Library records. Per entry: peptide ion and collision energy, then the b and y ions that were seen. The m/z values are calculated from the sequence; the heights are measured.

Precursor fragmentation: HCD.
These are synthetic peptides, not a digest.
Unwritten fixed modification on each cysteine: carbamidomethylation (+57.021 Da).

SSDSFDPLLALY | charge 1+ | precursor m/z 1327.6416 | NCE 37
(175.071,59)(b2) (182.081,7)(y1) (290.098,100)(b3)
(295.165,24)(y2) (366.202,2)(y3) (377.130,76)(b4)
(479.286,1)(y4) (524.199,22)(b5) (639.226,43)(b6)
(689.423,3)(y6) (736.278,10)(b7) (849.362,32)(b8)
(962.447,12)(b9) (1033.484,6)(b10)

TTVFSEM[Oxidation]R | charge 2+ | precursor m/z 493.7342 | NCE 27
(203.103,35)(b2) (302.171,7)(b3) (322.154,3)(y2)
(343.152,4)(y5 2+) (392.687,9)(y6 2+) (451.197,6)(y3)
(538.229,51)(y4) (685.297,100)(y5) (784.366,63)(y6)
(885.413,4)(y7)

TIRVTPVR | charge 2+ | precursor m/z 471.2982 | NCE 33
(175.119,100)(y1) (215.139,16)(b2) (286.182,8)(y5 2+)
(334.708,18)(b6 2+) (364.232,14)(y6 2+) (371.240,33)(y3)
(384.242,2)(b7 2+) (420.774,9)(y7 2+) (470.309,5)(b4)
(472.288,27)(y4) (571.356,75)(y5) (668.409,3)(b6)
(767.477,36)(b7)

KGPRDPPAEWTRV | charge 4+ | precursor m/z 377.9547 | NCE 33
(118.086,3)(y1) (186.124,2)(b2) (274.187,15)(y2)
(277.656,38)(b5 2+) (281.161,4)(y4 2+) (283.176,1)(b3)
(326.182,100)(b6 2+) (374.709,55)(b7 2+) (375.235,79)(y3)
(410.227,50)(b8 2+) (439.278,2)(b4) (474.749,10)(b9 2+)
(554.305,28)(b5) (561.314,71)(y4) (567.788,1)(b10 2+)
(618.312,1)(b11 2+) (651.357,15)(b6) (690.357,11)(y5)
(761.394,2)(y6) (819.447,6)(b8)

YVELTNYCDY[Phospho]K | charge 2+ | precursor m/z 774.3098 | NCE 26
(147.113,4)(y1) (263.139,100)(b2) (390.142,23)(y2)
(392.182,83)(b3) (505.169,16)(y3) (505.266,14)(b4)
(522.181,4)(y7 2+) (578.723,4)(y8 2+) (606.313,8)(b5)
(643.244,10)(y9 2+) (665.200,30)(y4) (692.778,8)(y10 2+)
(720.356,3)(b6) (828.263,34)(y5) (942.306,50)(y6)
(1043.354,95)(y7) (1156.438,64)(y8) (1285.481,76)(y9)
(1384.549,5)(y10)